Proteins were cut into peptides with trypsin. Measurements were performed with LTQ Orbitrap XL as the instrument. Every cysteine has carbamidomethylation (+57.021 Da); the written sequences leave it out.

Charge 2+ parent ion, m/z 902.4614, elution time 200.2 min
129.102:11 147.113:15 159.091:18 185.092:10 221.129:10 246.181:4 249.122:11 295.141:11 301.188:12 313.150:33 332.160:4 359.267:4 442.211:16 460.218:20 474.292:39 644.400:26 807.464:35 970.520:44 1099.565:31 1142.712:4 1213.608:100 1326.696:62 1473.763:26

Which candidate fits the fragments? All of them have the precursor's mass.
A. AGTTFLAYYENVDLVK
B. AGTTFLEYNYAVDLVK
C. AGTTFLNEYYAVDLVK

The peptide is AGTTFLNEYYAVDLVK (C). Ion matches (b and y): 7 for A, 9 for B and 11 for C.

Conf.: 0.99
Ions assigned: 147.113 -> y1; 246.181 -> y2; 359.267 -> y3; 474.292 -> y4; 644.400 -> y6; 807.464 -> y7; 970.520 -> y8; 1099.565 -> y9; 1213.608 -> y10; 1326.696 -> y11; 1473.763 -> y12; 129.102 -> y1-H2O; 313.150 -> b4-H2O; 460.218 -> b5-H2O; 221.129 -> internal TF-CO; 249.122 -> internal TF